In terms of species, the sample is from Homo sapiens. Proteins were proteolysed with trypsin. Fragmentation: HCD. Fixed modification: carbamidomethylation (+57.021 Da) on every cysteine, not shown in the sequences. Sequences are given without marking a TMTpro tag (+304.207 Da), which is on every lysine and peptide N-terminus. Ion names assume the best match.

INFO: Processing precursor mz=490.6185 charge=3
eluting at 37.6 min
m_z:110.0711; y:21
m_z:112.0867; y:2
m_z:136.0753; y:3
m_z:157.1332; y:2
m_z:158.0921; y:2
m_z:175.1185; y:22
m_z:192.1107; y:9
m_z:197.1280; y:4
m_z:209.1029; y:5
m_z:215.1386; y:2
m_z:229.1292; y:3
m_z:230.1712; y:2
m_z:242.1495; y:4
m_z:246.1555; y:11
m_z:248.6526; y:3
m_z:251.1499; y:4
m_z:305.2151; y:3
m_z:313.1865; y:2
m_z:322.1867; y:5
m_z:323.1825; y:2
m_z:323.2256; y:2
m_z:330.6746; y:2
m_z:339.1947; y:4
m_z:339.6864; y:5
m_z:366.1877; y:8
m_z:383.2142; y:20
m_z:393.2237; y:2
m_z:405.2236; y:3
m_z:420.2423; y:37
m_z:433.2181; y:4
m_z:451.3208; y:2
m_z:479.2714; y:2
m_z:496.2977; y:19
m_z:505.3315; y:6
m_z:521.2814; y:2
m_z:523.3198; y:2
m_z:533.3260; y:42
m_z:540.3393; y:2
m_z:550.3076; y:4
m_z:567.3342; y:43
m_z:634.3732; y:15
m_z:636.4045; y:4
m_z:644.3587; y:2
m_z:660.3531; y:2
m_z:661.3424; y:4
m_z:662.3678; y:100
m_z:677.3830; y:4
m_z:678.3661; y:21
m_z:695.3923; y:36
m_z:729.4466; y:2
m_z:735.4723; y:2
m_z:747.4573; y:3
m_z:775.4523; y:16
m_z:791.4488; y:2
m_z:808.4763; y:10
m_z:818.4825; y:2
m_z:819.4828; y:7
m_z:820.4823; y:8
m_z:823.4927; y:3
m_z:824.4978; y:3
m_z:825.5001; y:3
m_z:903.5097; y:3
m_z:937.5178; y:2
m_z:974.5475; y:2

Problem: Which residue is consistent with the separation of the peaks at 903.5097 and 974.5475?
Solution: With a residue mass of 71.0371, alanine (A) matches the gap of 71.0378.

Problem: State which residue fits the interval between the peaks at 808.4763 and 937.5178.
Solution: The match is glutamate (E): gap 129.0415, residue mass 129.0426.

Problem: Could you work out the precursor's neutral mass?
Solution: Using (m/z − 1.00728) × 3, the mass is 1468.834 Da.

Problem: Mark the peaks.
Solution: 175.1185 (y1 +R); 246.1555 (y2 +A); 383.2142 (y3 +H); 192.1107 (y3++); 496.2977 (y4 +L); 248.6526 (y4++); 567.3342 (y5 +A); 695.3923 (y6 +Q); 808.4763 (y7 +I); 937.5178 (y8 +E); 420.2423 (b1 +D); 533.3260 (b2 +L); 662.3678 (b3 +E); 775.4523 (b4 +I); 903.5097 (b5 +Q); 974.5475 (b6 +A); 158.0921 (y1-NH3); 229.1292 (y2-NH3); 366.1877 (y3-NH3); 479.2714 (y4-NH3); 550.3076 (y5-NH3); 678.3661 (y6-NH3); 339.6864 (y6-NH3++); 791.4488 (y7-NH3); 644.3587 (b3-H2O); 505.3315 (a2); 634.3732 (a3); 747.4573 (a4); 209.1029 (internal HA); 242.1495 (internal IQ); 251.1499 (internal LH); 313.1865 (internal IQA); 322.1867 (internal ALH); 393.2237 (internal ALHA); 110.0711 (imm H); 112.0867 (imm R-NH3); 305.2151 (tag ion)

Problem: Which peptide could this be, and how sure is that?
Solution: DLEIQALHAR 99%

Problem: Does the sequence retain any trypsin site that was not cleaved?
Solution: No, none.

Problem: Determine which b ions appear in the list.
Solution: b1, b2, b3, b4, b5 and b6.

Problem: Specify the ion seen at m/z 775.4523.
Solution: m/z 775.4523 is due to b4, that is, the first 4 residues (DLEI), charge 1+.